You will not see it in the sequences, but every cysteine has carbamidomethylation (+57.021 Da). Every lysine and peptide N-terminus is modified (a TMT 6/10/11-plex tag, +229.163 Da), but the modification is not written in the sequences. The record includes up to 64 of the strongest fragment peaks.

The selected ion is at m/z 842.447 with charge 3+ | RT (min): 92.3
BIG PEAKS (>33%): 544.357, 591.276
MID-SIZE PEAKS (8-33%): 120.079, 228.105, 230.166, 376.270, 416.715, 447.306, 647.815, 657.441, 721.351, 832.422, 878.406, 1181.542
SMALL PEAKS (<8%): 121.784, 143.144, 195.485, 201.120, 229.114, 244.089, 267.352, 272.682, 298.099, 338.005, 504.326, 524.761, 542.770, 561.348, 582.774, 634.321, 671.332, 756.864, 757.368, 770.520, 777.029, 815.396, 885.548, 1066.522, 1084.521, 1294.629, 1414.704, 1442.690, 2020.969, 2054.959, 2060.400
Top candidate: RTETDFSN(+0.98)LFAQDLLPAK (0.99)
PTMs: deamidation on N8; Cleavages seen: 12 of 17; Species: Mus musculus; Order not fixed by the main ion series: R1-D5, F6-S7
Peaks accounted for: 120.08 [imm(F)]; 201.12 [int. N(+0.98)L-28]; 229.11 [int. N(+0.98)L]; 230.17 [intact tag]; 244.09 [int. QD]; 272.68 [y3^2]; 376.27 [y1]; 416.72 [b5^2]; 447.31 [y2]; 524.76 [b7-18^2]; 544.36 [y3]; 591.28 [b8^2]; 647.82 [b9^2]; 657.44 [y4]; 721.35 [b10^2]; 756.86 [b11^2]; 757.37 [b11^2 isotope]; 770.52 [y5]; 815.40 [b5-17]; 832.42 [b5]; 878.41 [b13^2]; 885.55 [y6]; 1066.52 [b7]; 1181.54 [b8]; 1294.63 [b9]

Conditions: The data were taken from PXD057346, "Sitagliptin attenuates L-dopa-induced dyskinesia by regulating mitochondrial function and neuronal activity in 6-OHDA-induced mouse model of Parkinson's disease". The material is from Mus musculus. Conditions of this sample: run type: fraction series; material: striatum; mixed conditions: vehicle + L-dopa and sitagliptin + L-dopa; fraction: fraction 01. The proteins underwent trypsin digestion. Data were collected with HCD fragmentation on Orbitrap Exploris 240.